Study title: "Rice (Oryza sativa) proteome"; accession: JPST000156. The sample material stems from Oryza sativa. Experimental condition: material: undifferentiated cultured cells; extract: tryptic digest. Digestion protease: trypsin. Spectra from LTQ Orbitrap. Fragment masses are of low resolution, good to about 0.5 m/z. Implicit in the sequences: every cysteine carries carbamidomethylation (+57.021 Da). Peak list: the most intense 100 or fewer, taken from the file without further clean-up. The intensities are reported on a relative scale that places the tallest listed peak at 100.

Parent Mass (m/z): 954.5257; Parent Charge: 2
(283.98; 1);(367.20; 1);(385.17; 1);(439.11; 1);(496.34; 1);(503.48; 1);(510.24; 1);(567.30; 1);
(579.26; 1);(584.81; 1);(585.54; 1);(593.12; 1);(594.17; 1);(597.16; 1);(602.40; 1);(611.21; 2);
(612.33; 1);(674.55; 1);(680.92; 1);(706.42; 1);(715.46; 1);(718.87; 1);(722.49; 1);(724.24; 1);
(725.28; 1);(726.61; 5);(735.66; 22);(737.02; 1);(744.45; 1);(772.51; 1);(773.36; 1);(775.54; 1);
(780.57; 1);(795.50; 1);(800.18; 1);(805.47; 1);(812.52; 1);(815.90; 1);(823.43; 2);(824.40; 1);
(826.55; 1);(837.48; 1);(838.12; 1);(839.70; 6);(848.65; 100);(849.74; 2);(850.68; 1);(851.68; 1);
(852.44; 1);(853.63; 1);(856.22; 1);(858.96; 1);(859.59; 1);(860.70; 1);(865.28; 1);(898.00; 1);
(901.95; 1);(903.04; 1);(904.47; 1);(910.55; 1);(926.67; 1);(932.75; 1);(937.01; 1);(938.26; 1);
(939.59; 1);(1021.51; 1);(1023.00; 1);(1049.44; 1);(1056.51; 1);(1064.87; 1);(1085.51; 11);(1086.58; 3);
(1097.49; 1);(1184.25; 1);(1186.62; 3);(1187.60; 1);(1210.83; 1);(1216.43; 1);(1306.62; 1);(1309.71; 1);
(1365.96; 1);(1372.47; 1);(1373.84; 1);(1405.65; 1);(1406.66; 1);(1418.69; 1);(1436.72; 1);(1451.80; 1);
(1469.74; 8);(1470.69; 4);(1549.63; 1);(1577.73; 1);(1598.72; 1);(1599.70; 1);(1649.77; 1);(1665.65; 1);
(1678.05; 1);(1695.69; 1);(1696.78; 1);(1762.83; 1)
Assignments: 1085.51 -> y11 | 1186.62 -> y12 | 1469.74 -> y14 | 735.66 -> y14²⁺ | 848.65 -> y16²⁺ | 726.61 -> y14-H2O²⁺ | 839.70 -> y16-H2O²⁺ | 1086.58 -> y11 isotope | 1187.60 -> y12 isotope | 1470.69 -> y14 isotope
Possible peptides:
1. LVPEPWTPESGLVTAALK	highly likely, 90%
Elemental formula: C89H142N20O26
Error: -1.9 ppm
Bonds covered: 4 of 17
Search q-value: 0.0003